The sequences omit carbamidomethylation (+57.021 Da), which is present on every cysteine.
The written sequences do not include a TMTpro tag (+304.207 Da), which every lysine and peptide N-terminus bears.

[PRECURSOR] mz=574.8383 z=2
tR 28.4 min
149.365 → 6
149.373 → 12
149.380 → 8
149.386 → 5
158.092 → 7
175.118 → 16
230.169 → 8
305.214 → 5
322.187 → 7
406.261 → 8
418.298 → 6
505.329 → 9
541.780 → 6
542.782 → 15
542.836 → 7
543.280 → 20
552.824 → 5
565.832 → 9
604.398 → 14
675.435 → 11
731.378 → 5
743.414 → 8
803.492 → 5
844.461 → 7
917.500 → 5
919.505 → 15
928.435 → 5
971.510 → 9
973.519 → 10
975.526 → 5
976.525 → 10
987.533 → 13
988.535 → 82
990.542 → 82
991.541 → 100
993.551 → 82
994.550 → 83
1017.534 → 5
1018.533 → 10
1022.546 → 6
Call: TVVAQGGGR (confidence 0.90)
Modifications: only the fixed ones
Calculated monoisotopic mass: 1147.6634 Da
Intensity explained: 13%
Bond coverage: 6 of 8
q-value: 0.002
From protein: Protein unc-45 homolog A (UNC45A, Q9H3U1)
Species: Homo sapiens
Specificity: one end was not made by the enzyme
Fragment matches:
y1	175.118
b3	604.398
b4	675.435
b2	505.329
precursor-18^2+	565.832
b1	406.261
y8	743.414
y1-17	158.092
intact tag	305.214
b5	803.492

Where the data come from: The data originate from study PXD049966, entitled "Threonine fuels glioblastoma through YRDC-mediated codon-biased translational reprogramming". The biological source of the sample is Homo sapiens. Cell pellets lysed in NP-40 buffer with protease and phosphatase inhibitors; 50 µg protein trypsin-digested, TMTpro labelled, fractionated, and analysed on an Orbitrap Fusion Lumos with MS2 acquisition. enzyme=trypsin. Spectra were acquired by HCD fragmentation; the instrument was Orbitrap Fusion Lumos.